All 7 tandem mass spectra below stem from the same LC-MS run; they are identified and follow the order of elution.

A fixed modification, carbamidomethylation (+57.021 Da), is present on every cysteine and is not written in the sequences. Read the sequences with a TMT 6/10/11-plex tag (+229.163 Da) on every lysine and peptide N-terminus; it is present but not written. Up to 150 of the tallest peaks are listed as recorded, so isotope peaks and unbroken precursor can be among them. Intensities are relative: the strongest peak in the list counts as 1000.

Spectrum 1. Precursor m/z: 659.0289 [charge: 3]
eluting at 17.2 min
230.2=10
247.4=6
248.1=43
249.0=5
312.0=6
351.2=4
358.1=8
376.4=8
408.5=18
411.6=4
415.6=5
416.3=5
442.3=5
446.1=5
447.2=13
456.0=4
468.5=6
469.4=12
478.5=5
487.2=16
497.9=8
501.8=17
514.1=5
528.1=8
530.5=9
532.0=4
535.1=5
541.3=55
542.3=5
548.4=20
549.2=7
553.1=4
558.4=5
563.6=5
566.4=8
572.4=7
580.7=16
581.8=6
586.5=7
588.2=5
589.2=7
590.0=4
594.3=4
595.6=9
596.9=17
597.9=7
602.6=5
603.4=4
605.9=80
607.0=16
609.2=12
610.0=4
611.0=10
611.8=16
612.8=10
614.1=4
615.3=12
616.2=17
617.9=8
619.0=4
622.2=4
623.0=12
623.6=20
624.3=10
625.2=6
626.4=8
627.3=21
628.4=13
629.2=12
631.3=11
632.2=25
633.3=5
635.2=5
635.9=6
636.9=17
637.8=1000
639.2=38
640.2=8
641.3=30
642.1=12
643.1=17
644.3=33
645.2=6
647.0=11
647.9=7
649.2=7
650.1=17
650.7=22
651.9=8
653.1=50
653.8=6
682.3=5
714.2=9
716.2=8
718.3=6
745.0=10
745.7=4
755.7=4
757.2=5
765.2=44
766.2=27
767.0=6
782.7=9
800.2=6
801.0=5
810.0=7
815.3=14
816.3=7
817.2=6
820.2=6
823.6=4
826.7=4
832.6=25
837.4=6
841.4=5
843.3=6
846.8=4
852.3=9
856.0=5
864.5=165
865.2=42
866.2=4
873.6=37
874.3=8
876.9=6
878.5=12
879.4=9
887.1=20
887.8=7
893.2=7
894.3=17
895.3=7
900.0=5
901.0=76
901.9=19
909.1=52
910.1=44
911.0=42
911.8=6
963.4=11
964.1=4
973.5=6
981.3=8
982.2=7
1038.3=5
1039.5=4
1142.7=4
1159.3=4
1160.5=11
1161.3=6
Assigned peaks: 548.4 = y3; 873.6 = b6; 765.2 = b13(2+); 653.1 = precursor-H2O(3+); 549.2 = y3 13C
Best candidate: M[Oxidation]GRPEGEGTPGLTAK (very likely, 90%)
Mods: oxidation on M1
Bonds covered: 3 of 14

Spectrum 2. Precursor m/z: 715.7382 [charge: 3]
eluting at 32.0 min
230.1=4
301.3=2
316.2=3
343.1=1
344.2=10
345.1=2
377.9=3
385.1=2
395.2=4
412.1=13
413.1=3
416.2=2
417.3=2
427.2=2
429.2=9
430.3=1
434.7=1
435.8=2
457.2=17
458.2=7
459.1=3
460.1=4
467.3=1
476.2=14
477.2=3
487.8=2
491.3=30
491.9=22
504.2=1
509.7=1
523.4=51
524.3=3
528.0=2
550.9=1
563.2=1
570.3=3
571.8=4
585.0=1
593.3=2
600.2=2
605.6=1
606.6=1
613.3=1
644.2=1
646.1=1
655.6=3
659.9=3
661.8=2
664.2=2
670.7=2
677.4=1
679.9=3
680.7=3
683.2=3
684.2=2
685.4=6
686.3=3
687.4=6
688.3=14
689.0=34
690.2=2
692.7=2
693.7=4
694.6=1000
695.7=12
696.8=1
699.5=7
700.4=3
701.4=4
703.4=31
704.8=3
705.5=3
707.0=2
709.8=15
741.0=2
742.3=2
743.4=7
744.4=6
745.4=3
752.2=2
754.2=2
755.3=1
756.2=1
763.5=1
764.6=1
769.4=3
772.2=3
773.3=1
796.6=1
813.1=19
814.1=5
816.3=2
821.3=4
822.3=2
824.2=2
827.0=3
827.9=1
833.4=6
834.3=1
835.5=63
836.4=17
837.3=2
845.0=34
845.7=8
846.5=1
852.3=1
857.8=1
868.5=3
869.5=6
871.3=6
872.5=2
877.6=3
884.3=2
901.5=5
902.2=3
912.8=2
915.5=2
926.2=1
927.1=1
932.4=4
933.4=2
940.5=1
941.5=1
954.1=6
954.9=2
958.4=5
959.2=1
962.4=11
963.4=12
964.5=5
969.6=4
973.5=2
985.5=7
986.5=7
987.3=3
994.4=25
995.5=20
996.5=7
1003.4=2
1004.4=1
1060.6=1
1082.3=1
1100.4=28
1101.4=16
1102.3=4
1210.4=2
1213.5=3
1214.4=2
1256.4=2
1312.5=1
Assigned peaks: 523.4 = y7(2+); 845.0 = y13(2+); 1100.4 = b8; 835.5 = b11(2+); 1101.4 = b8 13C
Best candidate: NIPMSVNDIVKPGM[Oxidation]R (very likely, 90%)
Mods: oxidation on M14
Bonds covered: 3 of 14

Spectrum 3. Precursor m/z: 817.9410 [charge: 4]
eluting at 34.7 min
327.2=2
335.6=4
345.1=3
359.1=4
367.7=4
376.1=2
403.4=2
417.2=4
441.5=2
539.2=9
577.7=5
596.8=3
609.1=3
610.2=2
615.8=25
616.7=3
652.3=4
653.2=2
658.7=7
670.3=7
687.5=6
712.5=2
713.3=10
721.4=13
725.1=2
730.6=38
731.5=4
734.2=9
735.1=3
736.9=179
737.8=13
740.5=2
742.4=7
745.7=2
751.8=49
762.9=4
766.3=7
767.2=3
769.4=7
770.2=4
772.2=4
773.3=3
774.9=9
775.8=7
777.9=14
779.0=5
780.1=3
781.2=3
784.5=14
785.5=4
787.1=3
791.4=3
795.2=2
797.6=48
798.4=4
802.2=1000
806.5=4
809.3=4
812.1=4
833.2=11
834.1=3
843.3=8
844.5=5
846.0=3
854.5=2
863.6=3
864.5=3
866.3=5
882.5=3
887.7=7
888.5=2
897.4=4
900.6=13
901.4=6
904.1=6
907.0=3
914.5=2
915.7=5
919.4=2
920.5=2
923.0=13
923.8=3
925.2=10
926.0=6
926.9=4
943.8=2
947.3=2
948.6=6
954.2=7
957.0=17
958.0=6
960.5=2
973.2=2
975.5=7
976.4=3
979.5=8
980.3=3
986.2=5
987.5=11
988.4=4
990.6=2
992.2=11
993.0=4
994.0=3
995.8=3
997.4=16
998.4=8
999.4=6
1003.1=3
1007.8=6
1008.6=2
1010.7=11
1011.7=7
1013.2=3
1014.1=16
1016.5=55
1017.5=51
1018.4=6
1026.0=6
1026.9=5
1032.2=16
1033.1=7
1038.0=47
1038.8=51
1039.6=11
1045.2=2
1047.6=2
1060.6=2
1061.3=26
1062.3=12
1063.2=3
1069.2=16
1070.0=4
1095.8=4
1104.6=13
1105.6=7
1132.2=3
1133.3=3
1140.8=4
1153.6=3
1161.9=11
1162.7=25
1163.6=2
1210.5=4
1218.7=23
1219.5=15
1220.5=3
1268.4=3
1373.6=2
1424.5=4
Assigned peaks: 1016.5 = y8; 615.8 = y11(3+); 736.9 = y14(3+); 1218.7 = y16(2+); 1061.3 = b7; 751.8 = b13(3+); 1062.3 = b7 13C
Best candidate: DM[Oxidation]NQVLDAYENKKPFYLYTGR (very likely, 90%)
Mods: oxidation on M2
Bonds covered: 4 of 20

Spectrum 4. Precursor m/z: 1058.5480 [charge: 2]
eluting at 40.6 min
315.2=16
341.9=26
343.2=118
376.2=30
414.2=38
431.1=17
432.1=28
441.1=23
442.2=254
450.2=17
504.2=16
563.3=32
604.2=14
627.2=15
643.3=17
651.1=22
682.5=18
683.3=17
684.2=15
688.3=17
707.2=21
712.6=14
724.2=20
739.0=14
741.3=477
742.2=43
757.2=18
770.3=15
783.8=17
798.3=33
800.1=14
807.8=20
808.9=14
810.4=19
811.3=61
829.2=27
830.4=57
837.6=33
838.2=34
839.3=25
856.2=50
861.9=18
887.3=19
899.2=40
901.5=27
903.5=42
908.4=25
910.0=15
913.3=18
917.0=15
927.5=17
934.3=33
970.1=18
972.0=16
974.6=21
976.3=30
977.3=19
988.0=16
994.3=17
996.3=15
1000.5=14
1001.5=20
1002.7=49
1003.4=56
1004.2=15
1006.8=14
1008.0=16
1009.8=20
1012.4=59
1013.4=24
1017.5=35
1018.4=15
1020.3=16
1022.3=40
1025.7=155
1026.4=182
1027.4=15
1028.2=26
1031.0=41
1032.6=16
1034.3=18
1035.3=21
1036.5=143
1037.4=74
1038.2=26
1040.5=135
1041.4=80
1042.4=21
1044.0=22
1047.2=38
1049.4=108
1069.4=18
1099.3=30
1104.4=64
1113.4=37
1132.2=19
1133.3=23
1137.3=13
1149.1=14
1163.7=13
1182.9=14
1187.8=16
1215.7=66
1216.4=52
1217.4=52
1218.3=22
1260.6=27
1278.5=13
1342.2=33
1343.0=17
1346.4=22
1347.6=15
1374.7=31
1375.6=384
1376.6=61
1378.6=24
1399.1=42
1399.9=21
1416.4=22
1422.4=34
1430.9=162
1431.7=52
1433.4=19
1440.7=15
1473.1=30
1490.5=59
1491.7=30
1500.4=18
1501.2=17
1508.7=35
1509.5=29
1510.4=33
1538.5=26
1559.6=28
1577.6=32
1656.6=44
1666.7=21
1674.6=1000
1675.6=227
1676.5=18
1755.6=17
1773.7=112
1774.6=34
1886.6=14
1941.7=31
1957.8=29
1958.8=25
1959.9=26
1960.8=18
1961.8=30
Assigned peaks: 741.3 = y5; 856.2 = y6; 1003.4 = y7; 1104.4 = y8; 1217.4 = y9; 1346.4 = y10; 1490.5 = y12; 1577.6 = y13; 1674.6 = y14; 1773.7 = y15; 343.2 = b1; 442.2 = b2; 899.2 = b7; 1012.4 = b8; 1113.4 = b9; 1260.6 = b10; 1375.6 = b11; 1538.5 = b12; 1666.7 = b13; 432.1 = y3-H2O; 838.2 = y6-H2O; 1559.6 = y13-H2O; 1656.6 = y14-H2O; 414.2 = a2; 1049.4 = precursor-H2O(2+); 742.2 = y5 13C; 1013.4 = b8 13C; 1218.3 = y9 13C; 1347.6 = y10 13C; 1376.6 = b11 13C; 1491.7 = y12 13C; 1675.6 = y14 13C; 1774.6 = y15 13C
Best candidate: LVPSGSELTFDYQFQR (very likely, 90%)
Mods: only the fixed ones
Bonds covered: 12 of 15

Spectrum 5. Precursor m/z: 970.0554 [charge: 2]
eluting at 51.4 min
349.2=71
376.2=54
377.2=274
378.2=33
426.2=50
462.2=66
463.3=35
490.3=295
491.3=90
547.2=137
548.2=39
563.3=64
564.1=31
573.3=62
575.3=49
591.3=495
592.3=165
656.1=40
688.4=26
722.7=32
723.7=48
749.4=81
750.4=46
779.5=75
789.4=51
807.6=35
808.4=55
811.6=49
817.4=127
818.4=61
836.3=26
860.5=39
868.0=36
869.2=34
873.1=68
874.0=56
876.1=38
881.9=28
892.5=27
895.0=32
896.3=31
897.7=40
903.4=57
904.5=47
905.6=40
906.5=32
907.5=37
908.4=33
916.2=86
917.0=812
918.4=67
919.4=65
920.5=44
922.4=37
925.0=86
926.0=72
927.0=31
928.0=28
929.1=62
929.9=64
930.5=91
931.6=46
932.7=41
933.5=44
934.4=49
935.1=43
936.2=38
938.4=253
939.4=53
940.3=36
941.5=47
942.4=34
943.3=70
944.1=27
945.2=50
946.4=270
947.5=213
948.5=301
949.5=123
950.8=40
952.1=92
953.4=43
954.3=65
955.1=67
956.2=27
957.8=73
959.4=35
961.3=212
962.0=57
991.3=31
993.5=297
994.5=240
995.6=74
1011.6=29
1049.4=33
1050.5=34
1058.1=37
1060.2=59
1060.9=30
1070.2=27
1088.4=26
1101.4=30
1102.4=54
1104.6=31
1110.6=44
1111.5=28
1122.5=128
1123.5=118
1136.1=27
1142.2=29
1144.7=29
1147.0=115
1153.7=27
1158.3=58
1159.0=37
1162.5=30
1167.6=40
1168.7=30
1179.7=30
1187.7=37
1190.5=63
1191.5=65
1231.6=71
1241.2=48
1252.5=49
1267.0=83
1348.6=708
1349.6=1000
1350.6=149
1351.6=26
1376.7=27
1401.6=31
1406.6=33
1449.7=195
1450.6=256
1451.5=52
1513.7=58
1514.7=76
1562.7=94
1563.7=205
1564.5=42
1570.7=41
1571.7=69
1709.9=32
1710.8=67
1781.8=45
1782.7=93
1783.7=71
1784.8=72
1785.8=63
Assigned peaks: 426.2 = y4; 749.4 = y7; 993.5 = y9; 1122.5 = y10; 1348.6 = y12; 1449.7 = y13; 1562.7 = y14; 377.2 = b1; 490.3 = b2; 591.3 = b3; 688.4 = b4; 817.4 = b5; 946.4 = b6; 1190.5 = b8; 1513.7 = b11; 1104.6 = y10-H2O; 573.3 = b3-H2O; 349.2 = a1; 462.2 = a2; 563.3 = a3; 789.4 = a5; 918.4 = a6; 961.3 = precursor-H2O(2+); 378.2 = b1 13C; 491.3 = b2 13C; 592.3 = b3 13C; 750.4 = y7 13C; 818.4 = b5 13C; 994.5 = y9 13C
Best candidate: FLTPEEPFPLLGPPR (near certain, 99%)
Mods: only the fixed ones
Bonds covered: 8 of 14

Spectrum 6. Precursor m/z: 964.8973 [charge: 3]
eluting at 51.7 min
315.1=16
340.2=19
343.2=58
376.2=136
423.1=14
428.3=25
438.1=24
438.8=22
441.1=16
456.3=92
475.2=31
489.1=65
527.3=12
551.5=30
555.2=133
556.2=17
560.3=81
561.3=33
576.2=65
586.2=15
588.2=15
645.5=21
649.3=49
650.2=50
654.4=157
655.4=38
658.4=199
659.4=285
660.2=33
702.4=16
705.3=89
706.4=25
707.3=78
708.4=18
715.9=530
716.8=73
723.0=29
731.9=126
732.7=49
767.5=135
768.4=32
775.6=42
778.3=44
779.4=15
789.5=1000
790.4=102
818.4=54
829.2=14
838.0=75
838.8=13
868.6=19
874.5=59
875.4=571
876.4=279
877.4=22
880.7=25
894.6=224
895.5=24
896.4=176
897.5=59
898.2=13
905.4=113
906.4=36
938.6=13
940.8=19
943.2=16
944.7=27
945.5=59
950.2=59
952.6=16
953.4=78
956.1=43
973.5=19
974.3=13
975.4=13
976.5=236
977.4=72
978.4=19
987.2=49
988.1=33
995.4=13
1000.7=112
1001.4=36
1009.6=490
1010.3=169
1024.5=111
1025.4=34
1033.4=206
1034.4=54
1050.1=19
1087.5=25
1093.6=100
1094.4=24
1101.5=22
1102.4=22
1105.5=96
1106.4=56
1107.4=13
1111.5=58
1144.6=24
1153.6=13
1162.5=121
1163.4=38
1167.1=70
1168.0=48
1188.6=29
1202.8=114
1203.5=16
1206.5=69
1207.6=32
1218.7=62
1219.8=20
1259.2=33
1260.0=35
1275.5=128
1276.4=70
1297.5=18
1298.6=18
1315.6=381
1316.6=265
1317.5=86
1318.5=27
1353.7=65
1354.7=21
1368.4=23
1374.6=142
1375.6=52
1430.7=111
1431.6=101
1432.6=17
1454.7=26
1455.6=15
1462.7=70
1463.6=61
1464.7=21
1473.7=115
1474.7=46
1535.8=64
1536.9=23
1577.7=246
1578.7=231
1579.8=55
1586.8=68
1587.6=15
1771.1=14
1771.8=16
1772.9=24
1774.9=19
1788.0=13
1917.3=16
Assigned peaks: 376.2 = y1; 560.3 = y3; 778.3 = y5; 875.4 = y6; 976.5 = y7; 1105.5 = y8; 1218.7 = y9; 1315.6 = y10; 658.4 = y10(2+); 1462.7 = y11; 731.9 = y11(2+); 896.4 = y14(2+); 1010.3 = y16(2+); 874.5 = b5; 1101.5 = b7; 1188.6 = b8; 659.4 = b9(2+); 1430.7 = b10; 715.9 = b10(2+); 1577.7 = b11; 789.5 = b11(2+); 838.0 = b12(2+); 894.6 = b13(2+); 1009.6 = b15(2+); 1093.6 = b17(2+); 1167.1 = b18(2+); 1202.8 = b19(2+); 1259.2 = b20(2+); 1087.5 = y8-H2O; 1000.7 = b15-H2O(2+); 945.5 = a6; 561.3 = y3 13C; 779.4 = y5 13C; 876.4 = y6 13C; 977.4 = y7 13C; 1106.4 = y8 13C; 1219.8 = y9 13C; 1316.6 = y10 13C; 1431.6 = b10 13C; 1463.6 = y11 13C; 1578.7 = b11 13C
Best candidate: VRELFVQSEIFPLETPAFAIK (near certain, 99%)
Mods: only the fixed ones
Bonds covered: 15 of 20

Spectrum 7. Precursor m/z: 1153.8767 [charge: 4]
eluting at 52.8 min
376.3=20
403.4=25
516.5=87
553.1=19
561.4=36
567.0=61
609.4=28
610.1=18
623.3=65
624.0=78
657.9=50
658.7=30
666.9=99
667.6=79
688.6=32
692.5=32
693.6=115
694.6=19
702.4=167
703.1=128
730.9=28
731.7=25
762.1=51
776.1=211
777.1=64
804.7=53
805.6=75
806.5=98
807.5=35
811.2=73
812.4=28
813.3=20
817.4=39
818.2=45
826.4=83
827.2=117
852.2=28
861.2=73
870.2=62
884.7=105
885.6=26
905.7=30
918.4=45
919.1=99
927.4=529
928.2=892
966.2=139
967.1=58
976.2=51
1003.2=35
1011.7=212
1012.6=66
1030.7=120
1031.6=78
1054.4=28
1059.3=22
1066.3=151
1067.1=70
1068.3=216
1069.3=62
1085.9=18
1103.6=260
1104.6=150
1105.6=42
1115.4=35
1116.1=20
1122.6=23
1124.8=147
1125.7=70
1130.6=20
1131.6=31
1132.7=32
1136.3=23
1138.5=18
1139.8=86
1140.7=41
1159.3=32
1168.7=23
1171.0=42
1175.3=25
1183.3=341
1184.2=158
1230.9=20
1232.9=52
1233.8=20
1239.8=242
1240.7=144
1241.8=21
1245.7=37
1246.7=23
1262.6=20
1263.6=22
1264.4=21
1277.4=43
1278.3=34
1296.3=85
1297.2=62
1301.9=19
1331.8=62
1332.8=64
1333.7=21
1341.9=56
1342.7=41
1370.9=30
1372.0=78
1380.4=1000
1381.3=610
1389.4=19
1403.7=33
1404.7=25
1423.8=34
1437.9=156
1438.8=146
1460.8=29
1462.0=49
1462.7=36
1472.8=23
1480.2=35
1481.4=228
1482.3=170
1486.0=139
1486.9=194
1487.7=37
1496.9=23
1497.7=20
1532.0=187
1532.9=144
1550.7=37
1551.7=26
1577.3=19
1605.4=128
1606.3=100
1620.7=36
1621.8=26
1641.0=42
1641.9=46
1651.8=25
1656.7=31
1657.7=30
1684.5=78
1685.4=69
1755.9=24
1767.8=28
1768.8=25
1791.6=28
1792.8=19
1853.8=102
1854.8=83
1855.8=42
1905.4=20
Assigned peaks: 376.3 = y1; 561.4 = y3; 692.5 = y4; 806.5 = y5; 1103.6 = y8; 1460.8 = y9; 966.2 = y12(2+); 1030.7 = y13(2+); 1066.3 = y14(2+); 1139.8 = y15(2+); 1183.3 = y16(2+); 1239.8 = y17(2+); 1296.3 = y18(2+); 1331.8 = y19(2+); 1380.4 = y20(2+); 1437.9 = y21(2+); 1481.4 = y22(2+); 1532.0 = y23(2+); 1605.4 = y24(2+); 1641.0 = y25(2+); 1684.5 = y26(2+); 1791.6 = y28(2+); 805.6 = b3; 516.5 = b5(2+); 1132.7 = b6; 1245.7 = b7; 1332.8 = b8; 666.9 = b8(2+); 1403.7 = b9; 702.4 = b9(2+); 1550.7 = b10; 776.1 = b10(2+); 826.4 = b11(2+); 1853.8 = b13; 927.4 = b13(2+); 1011.7 = b15(2+); 1068.3 = b16(2+); 1124.8 = b17(2+); 1277.4 = b20(2+); 1341.9 = b21(2+); 1496.9 = b23(2+); 884.7 = y11(2+) or b4-H2O; 807.5 = y5 13C; 1104.6 = y8 13C; 1246.7 = b7 13C; 1333.7 = b8 13C; 1404.7 = b9 13C; 1551.7 = b10 13C
Best candidate: AFKPETISAFTSDPALLSFAEYFCKPTVNMGQK (near certain, 99%)
Mods: only the fixed ones
Bonds covered: 25 of 32

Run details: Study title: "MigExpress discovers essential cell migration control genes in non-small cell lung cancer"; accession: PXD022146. The sample is from Homo sapiens. The sample: material: cultured cells (cell lysate); medium: RPMI with 10% FBS. Protease used: trypsin. Fragmentation by CID; spectra measured on Orbitrap Fusion Lumos. Fragments were measured at unit resolution, so match them within 0.5 m/z.